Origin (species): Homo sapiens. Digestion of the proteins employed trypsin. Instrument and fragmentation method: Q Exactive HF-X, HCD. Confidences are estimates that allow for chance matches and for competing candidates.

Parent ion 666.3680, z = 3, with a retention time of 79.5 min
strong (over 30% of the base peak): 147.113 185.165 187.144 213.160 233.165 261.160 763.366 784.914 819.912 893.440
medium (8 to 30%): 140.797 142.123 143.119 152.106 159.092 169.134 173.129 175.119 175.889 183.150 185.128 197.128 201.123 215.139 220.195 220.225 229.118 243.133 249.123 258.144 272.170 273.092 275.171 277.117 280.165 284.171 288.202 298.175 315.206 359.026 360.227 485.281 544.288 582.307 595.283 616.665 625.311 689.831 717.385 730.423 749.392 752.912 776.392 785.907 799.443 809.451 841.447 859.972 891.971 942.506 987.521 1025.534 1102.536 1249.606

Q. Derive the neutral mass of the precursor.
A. Take the m/z, subtract 1.00728, multiply what remains by 3, and you get 1996.082 Da.

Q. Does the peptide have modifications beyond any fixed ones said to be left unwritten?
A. Yes, the following: oxidation on M15.

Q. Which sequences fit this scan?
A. LTTLADLFRPPIDLM(ox)HK
Est. probability: 0.99

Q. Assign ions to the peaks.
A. y1 147.113; a2 187.144; b2-H2O 197.128; b2 215.139; y2 284.171; b3-H2O 298.175; y4 544.288; y12^2+ 749.392; y13-CH4SO^2+ 752.912; y13-NH3^2+ 776.392; y13^2+ 784.914; y14-CH4SO^2+ 809.451; y14^2+ 841.447; y15^2+ 891.971; y16^2+ 942.506
Further peaks fit a co-eluting peptide: VLFLFEFDEQGRELQK (3+), giving b2 213.160; y2 275.171; b3 360.227; y6 730.423; y8 987.521; y10 1249.606